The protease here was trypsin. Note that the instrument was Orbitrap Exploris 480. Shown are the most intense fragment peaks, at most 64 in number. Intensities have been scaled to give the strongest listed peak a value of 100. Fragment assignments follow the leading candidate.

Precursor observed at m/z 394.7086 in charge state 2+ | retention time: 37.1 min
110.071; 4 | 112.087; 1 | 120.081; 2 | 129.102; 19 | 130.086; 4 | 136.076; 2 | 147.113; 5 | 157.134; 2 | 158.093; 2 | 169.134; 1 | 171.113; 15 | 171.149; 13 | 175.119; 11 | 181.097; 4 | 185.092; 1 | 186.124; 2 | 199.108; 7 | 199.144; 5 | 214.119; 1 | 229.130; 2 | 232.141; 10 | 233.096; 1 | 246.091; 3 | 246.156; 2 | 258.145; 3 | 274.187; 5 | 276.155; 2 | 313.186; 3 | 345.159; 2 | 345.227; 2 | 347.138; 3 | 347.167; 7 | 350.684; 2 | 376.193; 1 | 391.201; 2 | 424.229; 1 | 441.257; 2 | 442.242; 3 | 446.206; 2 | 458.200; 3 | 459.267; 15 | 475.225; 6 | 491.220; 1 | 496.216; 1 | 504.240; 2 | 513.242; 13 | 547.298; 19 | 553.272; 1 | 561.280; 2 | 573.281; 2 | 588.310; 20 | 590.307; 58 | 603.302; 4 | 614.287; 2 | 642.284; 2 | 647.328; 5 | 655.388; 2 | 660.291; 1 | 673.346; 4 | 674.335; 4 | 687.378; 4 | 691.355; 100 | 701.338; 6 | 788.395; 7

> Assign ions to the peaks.
175.119 [y_1] | 246.156 [y_2] | 345.227 [y_3] | 459.267 [y_4] | 590.307 [y_5] | 691.355 [y_6] | 199.108 [b_2] | 158.093 [y_1-NH3] | 229.130 [y_2-NH3] | 441.257 [y_4-H2O] | 442.242 [y_4-NH3] | 573.281 [y_5-NH3] | 673.346 [y_6-H2O] | 181.097 [b_2-H2O] | 171.113 [a_2] | 186.124 [int(NV-CO)] | 214.119 [int(NV)] | 233.096 [int(TM)] | 246.091 [int(MN)] | 345.159 [int(MNV)] | 347.138 [int(TMN)] | 446.206 [int(TMNV)] | 112.087 [imm R-NH3]

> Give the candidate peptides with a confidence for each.
PTMNVAR
P(correct): 0.99

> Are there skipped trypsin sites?
Zero missed sites.

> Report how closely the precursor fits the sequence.
theoretical_mz=394.7078; error=+2.0 ppm.

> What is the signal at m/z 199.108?
It is b_2 at m/z 199.108: the first 2 residues (PT), charge 1+.

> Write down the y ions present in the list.
y1, y2, y3, y4, y5 and y6.